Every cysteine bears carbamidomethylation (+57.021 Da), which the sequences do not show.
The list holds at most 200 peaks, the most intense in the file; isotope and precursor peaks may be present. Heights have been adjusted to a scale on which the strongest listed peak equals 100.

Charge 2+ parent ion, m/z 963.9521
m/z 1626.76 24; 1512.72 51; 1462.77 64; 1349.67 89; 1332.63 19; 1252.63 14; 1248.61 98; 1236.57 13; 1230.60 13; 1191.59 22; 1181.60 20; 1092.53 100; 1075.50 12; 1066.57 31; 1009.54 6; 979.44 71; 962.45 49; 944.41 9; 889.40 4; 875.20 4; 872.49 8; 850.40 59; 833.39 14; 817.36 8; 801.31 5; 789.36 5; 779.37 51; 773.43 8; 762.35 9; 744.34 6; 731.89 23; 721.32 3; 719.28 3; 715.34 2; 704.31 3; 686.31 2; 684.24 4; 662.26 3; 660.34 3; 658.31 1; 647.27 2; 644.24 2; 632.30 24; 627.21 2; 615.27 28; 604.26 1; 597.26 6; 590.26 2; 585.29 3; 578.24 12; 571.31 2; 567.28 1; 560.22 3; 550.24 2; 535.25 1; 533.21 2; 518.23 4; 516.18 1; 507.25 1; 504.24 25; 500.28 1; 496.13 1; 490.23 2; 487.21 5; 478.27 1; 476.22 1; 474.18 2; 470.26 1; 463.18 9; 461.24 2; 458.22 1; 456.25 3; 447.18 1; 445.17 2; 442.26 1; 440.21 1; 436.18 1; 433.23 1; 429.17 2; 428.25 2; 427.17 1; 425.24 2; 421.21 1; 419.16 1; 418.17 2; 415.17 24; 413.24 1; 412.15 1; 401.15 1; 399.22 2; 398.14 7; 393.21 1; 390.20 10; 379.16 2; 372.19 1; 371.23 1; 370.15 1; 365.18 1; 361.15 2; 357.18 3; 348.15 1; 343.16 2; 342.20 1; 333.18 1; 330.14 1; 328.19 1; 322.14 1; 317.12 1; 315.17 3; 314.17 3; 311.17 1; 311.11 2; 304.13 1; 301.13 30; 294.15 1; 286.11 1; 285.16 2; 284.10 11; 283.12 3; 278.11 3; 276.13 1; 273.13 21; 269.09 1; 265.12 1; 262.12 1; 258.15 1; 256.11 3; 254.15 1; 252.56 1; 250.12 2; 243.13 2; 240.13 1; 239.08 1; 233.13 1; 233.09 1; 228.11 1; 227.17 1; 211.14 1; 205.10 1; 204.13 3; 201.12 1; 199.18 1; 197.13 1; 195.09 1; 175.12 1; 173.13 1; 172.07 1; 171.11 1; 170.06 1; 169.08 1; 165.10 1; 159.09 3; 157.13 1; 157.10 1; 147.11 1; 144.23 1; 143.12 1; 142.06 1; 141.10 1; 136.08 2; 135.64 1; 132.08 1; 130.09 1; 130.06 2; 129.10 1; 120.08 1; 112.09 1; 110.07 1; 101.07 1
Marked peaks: imm. Q 101.07, imm. F 120.08, y1-18 129.10, y1-17 130.09, imm. Y 136.08, y1 147.11, int. GV 157.10, imm. W 159.09, int. NG 172.07, y2 204.13, int. TGV-18 240.13, int. IE 243.13, int. NY-28 250.12, int. TGV 258.15, int. YT 265.12, a2 273.13, int. FQ 276.13, int. NY 278.11, b2-18 283.12, b2-17 284.10, b2 301.13, int. YTG-18 304.13, int. IEA 314.17, y3-18 315.17, int. YTG 322.14, int. EAF-18 330.14, y3 333.18, int. VIE 342.20, int. EAF 348.15, int. NYT-18 361.15, int. TGVI 371.23, y4-18 372.19, int. NYT 379.16, y4 390.20, b3-17 398.14, int. GVIE 399.22, int. VIEA 413.24, b3 415.17, int. YTGV 421.21, int. QNGE 429.17, int. NYTG 436.18, int. IEAF 461.24, y5-17 487.21, y9^2 490.23, y5 504.24, b4-18 560.22, b4 578.24, y6-17 615.27, y6 632.30, b5-17 662.26, b6-17 719.28, y7 779.37, b7-18 817.36, y8 850.40, y9 979.44, y10-17 1075.50, y10 1092.53, y12-18 1230.60, y12 1248.61, y13-17 1332.63, y13 1349.67, y14 1512.72, y15 1626.76
Leading candidate: NWNYTGVIEAFQNGEGK [0.99]
Modifications: none
Chemical formula: C86H123N23O28
Calculated monoisotopic mass: 1925.8908 Da
Error: -0.6 ppm
Bond coverage: 14 of 16
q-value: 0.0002
From protein: pyruvate decarboxylase (PPAR00522_LOCUS19080, A0A7S0VED7)
Position in protein: 494-510
Measured neutral mass: 1925.890 Da
Stretches of unproven order: N1-W2, G6-V7

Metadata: The biological material was derived from Polytomella sp. SAG 198.80. Sample details: strain: SAG 198.80; material: cells; medium: HBP medium with butyrate (1 gC/L); time: exponential growth phase. Digestion enzyme: trypsin. The data come from Q Exactive HF.